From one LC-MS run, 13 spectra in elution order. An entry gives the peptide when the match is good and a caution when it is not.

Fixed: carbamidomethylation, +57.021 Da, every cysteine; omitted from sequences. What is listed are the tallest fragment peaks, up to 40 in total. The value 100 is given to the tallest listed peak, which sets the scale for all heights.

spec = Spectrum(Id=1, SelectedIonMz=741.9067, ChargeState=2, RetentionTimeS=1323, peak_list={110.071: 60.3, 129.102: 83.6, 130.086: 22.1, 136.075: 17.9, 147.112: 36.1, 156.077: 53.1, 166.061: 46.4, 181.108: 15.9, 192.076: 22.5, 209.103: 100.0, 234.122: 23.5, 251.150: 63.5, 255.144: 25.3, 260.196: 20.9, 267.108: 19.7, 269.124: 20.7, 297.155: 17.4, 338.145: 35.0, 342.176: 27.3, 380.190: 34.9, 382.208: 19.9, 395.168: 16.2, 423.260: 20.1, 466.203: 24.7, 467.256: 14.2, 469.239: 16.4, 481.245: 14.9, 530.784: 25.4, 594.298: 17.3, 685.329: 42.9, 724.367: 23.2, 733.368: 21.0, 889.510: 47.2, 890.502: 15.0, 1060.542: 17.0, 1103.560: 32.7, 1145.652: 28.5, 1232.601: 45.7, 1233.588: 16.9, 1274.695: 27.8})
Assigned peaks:
- y1, 147.11
- y2, 260.20
- y3, 423.26
- y8, 889.51
- y11, 1145.65
- y12, 1274.70
- b2, 209.10
- b3, 338.15
- b4, 395.17
- b5, 466.20
- b6, 594.30
- b10++, 481.25
- b11, 1060.54
- b11++, 530.78
- y1-H2O, 129.10
- y1-NH3, 130.09
- a2, 181.11
- internal HE, 267.11
- internal PAQ, 297.16
- internal PAQAV, 467.26
- imm H, 110.07
- imm Y, 136.08
Best candidate: AHEGAKPAQAVYLK
Est. probability: 99%
PTMs: none
Error: -0.1 ppm

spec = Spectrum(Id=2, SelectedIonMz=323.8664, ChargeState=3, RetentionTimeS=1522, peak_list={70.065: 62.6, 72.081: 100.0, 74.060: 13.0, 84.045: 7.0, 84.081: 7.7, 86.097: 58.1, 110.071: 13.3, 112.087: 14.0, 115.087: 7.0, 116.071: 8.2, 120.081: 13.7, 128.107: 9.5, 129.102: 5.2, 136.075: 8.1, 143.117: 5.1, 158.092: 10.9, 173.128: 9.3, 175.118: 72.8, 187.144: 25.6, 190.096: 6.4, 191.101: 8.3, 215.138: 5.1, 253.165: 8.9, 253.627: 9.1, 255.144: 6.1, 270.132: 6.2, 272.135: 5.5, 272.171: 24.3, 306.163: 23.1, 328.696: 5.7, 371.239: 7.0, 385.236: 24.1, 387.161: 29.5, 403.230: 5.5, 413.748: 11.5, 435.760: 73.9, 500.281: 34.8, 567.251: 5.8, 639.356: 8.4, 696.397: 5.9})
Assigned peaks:
- y1, 175.12
- y3, 403.23
- y4, 500.28
- y5++, 328.70
- y6++, 385.24
- y7++, 435.76
- y1-NH3, 158.09
- y5-NH3, 639.36
- a2, 173.13
- internal TL-CO, 187.14
- internal TL, 215.14
- internal TLR, 371.24
- imm P, 70.07
- imm V, 72.08
- imm T, 74.06
- imm E-H2O, 84.05
- imm L/I, 86.10
- imm R-NH3, 112.09
Best candidate: VTLRPVER
Est. probability: 99%
PTMs: none
Error: +0.7 ppm

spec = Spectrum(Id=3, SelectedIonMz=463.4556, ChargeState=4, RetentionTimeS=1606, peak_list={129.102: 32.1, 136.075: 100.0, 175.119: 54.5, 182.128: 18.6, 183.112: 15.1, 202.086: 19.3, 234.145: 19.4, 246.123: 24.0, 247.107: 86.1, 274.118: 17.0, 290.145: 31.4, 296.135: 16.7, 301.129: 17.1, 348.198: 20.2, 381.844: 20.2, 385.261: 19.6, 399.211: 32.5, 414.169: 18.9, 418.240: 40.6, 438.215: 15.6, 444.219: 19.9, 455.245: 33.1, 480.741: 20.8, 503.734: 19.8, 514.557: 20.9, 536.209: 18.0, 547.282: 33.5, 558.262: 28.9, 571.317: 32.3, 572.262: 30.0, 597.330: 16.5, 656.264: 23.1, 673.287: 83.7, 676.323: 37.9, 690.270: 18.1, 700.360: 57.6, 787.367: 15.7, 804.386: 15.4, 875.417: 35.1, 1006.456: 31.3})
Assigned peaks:
- y1, 175.12
- y2, 290.15
- y3, 418.24
- y4, 547.28
- y5, 676.32
- y6, 804.39
- y7, 875.42
- y7++, 438.22
- y8, 1006.46
- y8++, 503.73
- y9++, 572.26
- y9+++, 381.84
- b2-H2O, 274.12
- b6-H2O, 690.27
- b7-H2O++, 414.17
- internal SAH, 296.14
- imm Y, 136.08
Best candidate: QYEESAHMAQEEKDR
Est. probability: 99%
PTMs: none
Error: +1.7 ppm

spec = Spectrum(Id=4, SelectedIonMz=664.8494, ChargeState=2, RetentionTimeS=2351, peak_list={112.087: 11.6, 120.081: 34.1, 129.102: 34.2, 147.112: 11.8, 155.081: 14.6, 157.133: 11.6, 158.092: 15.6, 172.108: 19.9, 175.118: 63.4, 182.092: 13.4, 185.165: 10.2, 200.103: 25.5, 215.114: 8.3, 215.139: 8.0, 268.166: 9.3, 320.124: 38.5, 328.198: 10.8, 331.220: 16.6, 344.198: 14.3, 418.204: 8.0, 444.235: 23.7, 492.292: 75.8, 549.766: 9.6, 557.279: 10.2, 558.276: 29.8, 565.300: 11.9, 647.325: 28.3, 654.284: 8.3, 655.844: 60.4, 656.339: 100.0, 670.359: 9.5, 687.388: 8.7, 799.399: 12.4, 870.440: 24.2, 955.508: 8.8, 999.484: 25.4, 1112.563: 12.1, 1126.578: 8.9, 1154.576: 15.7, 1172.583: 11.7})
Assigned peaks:
- y1, 175.12
- y3, 418.20
- y5, 687.39
- y5++, 344.20
- y7++, 444.24
- y9++, 565.30
- b2, 200.10
- b10, 1154.58
- y1-NH3, 158.09
- y4-NH3, 557.28
- y5-NH3, 670.36
- y6-NH3, 799.40
- y7-NH3, 870.44
- y8-NH3, 999.48
- y9-NH3, 1112.56
- b2-H2O, 182.09
- a2, 172.11
- a10, 1126.58
- p-H2O++, 655.84
- p-NH3++, 656.34
- imm R-NH3, 112.09
Best candidate: QAIEAEIRNER
Est. probability: 99%
PTMs: none
Error: -0.1 ppm

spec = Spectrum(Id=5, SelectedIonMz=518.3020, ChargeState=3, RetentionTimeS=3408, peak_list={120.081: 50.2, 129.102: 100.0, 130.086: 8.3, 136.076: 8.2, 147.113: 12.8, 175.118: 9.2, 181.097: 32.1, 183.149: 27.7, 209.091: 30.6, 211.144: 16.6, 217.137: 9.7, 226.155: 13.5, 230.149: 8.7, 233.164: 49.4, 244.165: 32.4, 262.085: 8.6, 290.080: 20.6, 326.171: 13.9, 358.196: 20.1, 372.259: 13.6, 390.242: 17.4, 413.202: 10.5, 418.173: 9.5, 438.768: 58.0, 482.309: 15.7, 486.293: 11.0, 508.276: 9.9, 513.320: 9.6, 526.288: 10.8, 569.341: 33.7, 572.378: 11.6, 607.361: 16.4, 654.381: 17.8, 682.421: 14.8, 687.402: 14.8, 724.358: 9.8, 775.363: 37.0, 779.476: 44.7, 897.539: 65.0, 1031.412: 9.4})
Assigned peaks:
- y1, 147.11
- y2, 244.17
- y3, 372.26
- y5, 572.38
- y6, 687.40
- y8, 897.54
- y9++, 513.32
- y11++, 607.36
- y1-H2O, 129.10
- y1-NH3, 130.09
- y2-H2O, 226.16
- b2-H2O, 209.09
- internal PLD, 326.17
- internal PLDS, 413.20
- internal PLDSI, 526.29
- internal PLDSIK, 654.38
Best candidate: EPISTKPLDSIKPK
Est. probability: 99%
PTMs: none
Error: -2.0 ppm

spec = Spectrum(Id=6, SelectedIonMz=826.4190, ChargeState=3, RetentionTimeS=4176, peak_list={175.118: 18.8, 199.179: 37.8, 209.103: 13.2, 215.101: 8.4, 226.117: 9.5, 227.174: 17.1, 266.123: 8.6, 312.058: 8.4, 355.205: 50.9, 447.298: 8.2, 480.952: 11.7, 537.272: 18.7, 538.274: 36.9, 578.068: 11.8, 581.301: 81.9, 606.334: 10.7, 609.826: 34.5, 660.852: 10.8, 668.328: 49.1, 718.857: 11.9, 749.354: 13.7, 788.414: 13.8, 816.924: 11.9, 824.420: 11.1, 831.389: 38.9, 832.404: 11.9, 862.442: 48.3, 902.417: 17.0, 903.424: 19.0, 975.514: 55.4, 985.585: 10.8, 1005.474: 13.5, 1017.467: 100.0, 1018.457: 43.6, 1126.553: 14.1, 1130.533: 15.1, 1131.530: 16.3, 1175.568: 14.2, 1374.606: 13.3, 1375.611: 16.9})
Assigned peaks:
- y3, 355.21
- y5, 581.30
- y6, 668.33
- y7, 831.39
- y8, 902.42
- y9, 1017.47
- y10, 1130.53
- y12, 1374.61
- b2, 227.17
- b5, 606.33
- b7, 862.44
- b8, 975.51
- b10++, 609.83
- b13++, 788.41
- a2, 199.18
- internal HA, 209.10
- internal QH, 266.12
- y8 M+1, 903.42
- y10 M+1, 1131.53
- y12 M+1, 1375.61
Best candidate: LLNQHQQLKDEIDAYSPEHAK
Est. probability: 99%
PTMs: none
Error: +0.2 ppm

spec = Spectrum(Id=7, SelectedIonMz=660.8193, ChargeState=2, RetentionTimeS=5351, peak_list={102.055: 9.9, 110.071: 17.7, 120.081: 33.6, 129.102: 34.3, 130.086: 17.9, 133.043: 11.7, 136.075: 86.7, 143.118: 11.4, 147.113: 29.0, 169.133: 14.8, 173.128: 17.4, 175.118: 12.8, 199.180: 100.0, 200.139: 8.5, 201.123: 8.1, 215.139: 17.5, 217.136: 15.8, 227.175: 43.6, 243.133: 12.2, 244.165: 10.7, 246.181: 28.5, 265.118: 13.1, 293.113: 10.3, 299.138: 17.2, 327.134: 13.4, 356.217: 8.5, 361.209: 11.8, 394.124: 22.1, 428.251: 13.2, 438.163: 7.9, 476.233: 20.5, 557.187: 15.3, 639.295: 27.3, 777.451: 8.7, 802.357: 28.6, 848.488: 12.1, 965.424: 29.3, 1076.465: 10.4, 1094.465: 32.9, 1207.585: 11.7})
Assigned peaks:
- y1, 147.11
- y2, 246.18
- y3, 361.21
- y4, 476.23
- y5, 639.30
- y6, 802.36
- y7, 965.42
- y8, 1094.47
- b2, 227.18
- b3, 356.22
- y1-H2O, 129.10
- y1-NH3, 130.09
- a2, 199.18
- internal LE-CO, 215.14
- internal LE, 243.13
- internal EY-CO, 265.12
- internal EY, 293.11
- internal YY-CO, 299.14
- internal YY, 327.13
- internal YDD, 394.12
- internal YYDD, 557.19
- imm E, 102.06
- imm Y, 136.08
Best candidate: LLEYYYDDVK
Est. probability: 99%
PTMs: none
Error: -3.4 ppm

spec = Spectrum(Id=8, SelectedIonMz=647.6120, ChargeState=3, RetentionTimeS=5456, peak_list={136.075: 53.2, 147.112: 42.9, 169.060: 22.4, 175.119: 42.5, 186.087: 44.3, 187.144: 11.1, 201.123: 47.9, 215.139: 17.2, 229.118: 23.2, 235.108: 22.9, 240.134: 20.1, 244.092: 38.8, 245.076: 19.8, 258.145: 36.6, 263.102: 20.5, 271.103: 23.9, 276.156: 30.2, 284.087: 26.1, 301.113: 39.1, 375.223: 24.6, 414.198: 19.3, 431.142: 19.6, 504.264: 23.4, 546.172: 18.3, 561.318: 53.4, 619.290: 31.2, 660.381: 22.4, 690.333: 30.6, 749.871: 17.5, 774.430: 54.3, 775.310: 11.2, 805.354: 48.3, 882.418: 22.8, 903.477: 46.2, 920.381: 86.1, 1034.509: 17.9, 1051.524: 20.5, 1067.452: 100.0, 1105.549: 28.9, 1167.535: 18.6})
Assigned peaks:
- y1, 147.11
- y2, 276.16
- y3, 375.22
- y4, 504.26
- y5, 619.29
- y6, 690.33
- y7, 805.35
- y8, 920.38
- y9, 1067.45
- b2, 186.09
- b3, 301.11
- b4, 414.20
- y2-H2O, 258.15
- b2-NH3, 169.06
- b3-NH3, 284.09
- internal IS, 201.12
- internal DI, 229.12
- internal FD-CO, 235.11
- internal QD, 244.09
- internal DE, 245.08
- internal FD, 263.10
- internal DADE, 431.14
Best candidate: GQDISNCVFDDADEVEK
Est. probability: 99%
PTMs: only the fixed ones
Error: +1.9 ppm

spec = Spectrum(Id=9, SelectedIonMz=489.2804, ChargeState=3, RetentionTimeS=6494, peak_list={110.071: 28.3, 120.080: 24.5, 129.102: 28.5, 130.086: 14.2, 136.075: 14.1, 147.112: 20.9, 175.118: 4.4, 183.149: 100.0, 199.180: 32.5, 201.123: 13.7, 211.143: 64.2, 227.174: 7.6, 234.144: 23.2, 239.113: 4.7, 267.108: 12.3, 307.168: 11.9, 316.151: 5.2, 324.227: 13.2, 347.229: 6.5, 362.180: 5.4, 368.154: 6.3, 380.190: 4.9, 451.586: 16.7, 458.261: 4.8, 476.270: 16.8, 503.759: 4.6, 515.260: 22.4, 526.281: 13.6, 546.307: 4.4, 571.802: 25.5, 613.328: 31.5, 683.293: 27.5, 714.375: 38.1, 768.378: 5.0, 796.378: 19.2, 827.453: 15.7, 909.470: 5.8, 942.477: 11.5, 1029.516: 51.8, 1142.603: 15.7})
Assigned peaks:
- y1, 147.11
- y2, 234.14
- y3, 347.23
- y4, 476.27
- y5, 613.33
- y5++, 307.17
- y6, 714.38
- y7, 827.45
- y8, 942.48
- y9, 1029.52
- y9++, 515.26
- y10, 1142.60
- y10++, 571.80
- y12+++, 451.59
- b2, 211.14
- b3, 324.23
- y1-H2O, 129.10
- y1-NH3, 130.09
- y4-H2O, 458.26
- a2, 183.15
- internal LL-CO, 199.18
- internal LS, 201.12
- internal LL, 227.17
- internal TH, 239.11
- internal HE, 267.11
- internal LSD, 316.15
- internal HEI-H2O, 362.18
- internal THE, 368.15
- internal HEI, 380.19
- internal PLLSD, 526.28
- imm H, 110.07
Best candidate: IPLLSDITHEISK
Est. probability: 99%
PTMs: none
Error: +0.4 ppm

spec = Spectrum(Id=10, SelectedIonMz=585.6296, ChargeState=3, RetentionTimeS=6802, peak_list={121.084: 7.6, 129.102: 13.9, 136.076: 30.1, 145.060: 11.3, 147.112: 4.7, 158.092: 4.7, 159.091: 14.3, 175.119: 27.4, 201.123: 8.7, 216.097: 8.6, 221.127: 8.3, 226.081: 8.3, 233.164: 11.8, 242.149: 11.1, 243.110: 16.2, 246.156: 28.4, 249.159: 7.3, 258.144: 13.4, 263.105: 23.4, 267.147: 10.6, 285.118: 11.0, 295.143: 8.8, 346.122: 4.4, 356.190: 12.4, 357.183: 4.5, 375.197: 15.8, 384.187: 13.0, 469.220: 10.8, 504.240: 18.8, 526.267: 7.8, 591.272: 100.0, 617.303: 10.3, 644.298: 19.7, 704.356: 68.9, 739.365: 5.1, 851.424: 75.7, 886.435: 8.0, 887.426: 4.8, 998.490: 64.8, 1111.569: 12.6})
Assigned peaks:
- y1, 175.12
- y2, 246.16
- y3, 375.20
- y4, 504.24
- y5, 591.27
- y6, 704.36
- y7, 851.42
- y8, 998.49
- y9, 1111.57
- b2, 145.06
- b3, 216.10
- b7, 644.30
- y1-NH3, 158.09
- y3-H2O, 357.18
- b4-H2O, 285.12
- b5-H2O, 384.19
- b8-H2O, 739.37
- b9-H2O, 886.44
- b9-NH3, 887.43
- internal LS, 201.12
- internal QL, 242.15
- internal NQ, 243.11
- internal ASV, 258.14
- internal FF-CO, 267.15
- internal FF, 295.14
- internal SEE, 346.12
- internal NQL, 356.19
Best candidate: SGASVNQLFFLSEEAR
Est. probability: 99%
PTMs: none
Error: +2.0 ppm

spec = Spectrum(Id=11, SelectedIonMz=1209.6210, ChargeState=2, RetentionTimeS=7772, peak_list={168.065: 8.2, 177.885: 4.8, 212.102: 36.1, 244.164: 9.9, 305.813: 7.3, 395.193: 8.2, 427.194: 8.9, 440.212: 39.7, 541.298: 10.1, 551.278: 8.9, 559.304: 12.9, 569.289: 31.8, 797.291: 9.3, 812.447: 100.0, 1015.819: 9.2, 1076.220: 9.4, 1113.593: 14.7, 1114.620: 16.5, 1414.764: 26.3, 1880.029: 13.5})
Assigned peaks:
- y2, 244.16
- y5, 559.30
- y8, 812.45
- y11, 1113.59
- y14, 1414.76
- b4, 427.19
- y5-H2O, 541.30
- internal PN, 212.10
- internal PNID, 440.21
- internal PGVSEV, 569.29
Best candidate: SQPNIDSYVTSITSIPGVSEVPK
Est. probability: 60%

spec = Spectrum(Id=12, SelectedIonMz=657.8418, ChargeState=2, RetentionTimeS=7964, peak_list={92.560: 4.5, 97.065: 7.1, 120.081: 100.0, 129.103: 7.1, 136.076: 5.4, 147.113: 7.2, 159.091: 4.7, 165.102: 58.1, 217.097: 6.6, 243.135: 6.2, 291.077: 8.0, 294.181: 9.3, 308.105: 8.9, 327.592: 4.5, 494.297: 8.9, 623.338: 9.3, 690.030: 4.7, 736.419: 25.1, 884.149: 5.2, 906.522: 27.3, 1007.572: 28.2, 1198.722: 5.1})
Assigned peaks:
- y1, 147.11
- y2, 294.18
- y4, 494.30
- y5, 623.34
- y6, 736.42
- y8, 906.52
- y9, 1007.57
- b2, 308.11
- y1-H2O, 129.10
- internal LE, 243.14
- imm F, 120.08
Best candidate: FCTGILESLFK
Est. probability: 99%
PTMs: only the fixed ones
Error: +0.1 ppm

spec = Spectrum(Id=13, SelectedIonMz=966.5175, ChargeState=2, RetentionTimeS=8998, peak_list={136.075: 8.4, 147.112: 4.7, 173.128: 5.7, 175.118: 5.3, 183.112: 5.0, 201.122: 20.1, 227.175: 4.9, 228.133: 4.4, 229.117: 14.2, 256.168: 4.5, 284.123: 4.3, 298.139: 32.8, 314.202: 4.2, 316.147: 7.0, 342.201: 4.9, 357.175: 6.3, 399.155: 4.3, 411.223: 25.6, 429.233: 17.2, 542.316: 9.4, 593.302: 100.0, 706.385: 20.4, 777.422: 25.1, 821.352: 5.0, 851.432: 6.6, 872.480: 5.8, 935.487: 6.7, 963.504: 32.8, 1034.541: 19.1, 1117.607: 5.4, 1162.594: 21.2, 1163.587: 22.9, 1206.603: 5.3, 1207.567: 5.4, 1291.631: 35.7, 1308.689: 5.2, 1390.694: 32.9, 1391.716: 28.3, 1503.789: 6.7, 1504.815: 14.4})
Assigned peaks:
- y1, 175.12
- y5, 593.30
- y6, 706.39
- y7, 777.42
- y8, 963.50
- y9, 1034.54
- y10, 1162.59
- y11, 1291.63
- y12, 1390.69
- y13, 1503.79
- b2, 229.12
- b3, 316.15
- b4, 429.23
- b5, 542.32
- b3-H2O, 298.14
- b4-H2O, 411.22
- a2, 201.12
- internal LL, 227.18
- internal LVE, 342.20
- internal VEQ, 357.18
- imm Y, 136.08
- y10 M+1, 1163.59
Best candidate: DISLLVEQAWAIPTYGR
Est. probability: 99%
PTMs: none
Error: +2.7 ppm

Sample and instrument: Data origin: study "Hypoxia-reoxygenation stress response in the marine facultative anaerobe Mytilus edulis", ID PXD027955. The specimen is from Mytilus edulis. Sample details: material: digestive gland mitochondria; extract: phosphoprotein enrichment; treatment: hypoxia-reoxygenation (10 min anoxia, 15 min reoxygenation). The digest was prepared with trypsin. Source instrument: Q Exactive.